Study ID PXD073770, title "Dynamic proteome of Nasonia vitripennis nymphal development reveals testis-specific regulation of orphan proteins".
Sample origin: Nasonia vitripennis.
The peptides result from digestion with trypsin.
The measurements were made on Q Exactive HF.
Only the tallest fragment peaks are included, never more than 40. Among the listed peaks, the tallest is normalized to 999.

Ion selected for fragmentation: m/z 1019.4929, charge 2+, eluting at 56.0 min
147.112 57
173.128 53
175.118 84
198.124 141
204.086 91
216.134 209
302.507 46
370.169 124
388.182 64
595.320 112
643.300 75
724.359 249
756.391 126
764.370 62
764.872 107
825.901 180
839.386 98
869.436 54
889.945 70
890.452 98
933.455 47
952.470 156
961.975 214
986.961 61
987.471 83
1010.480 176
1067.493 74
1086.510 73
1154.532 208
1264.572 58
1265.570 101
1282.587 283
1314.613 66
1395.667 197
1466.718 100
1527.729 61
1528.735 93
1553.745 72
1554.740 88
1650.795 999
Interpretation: N(deam)GSKPSAIQSDIDEGLYSR
Estimated confidence: 99%
Mass error: +3.0 ppm; Share of listed intensity explained: 86%
Assignments: 175.12 [y1]; 198.12 [internal-SK-18]; 216.13 [internal-SK]; 370.17 [b4-18]; 388.18 [b4]; 595.32 [y5]; 643.30 [b7]; 724.36 [y6]; 756.39 [b8]; 825.90 [y15^2]; 839.39 [y7]; 889.95 [y16^2]; 890.45 [y16^2 13C]; 933.46 [y17^2]; 952.47 [y8]; 961.98 [y18^2]; 1010.48 [p-18^2]; 1067.49 [y9]; 1086.51 [b11]; 1154.53 [y10]; 1264.57 [y11-18]; 1265.57 [y11-17]; 1282.59 [y11]; 1314.61 [b13]; 1395.67 [y12]; 1466.72 [y13]; 1553.75 [y14]; 1554.74 [y14 13C]; 1650.80 [y15]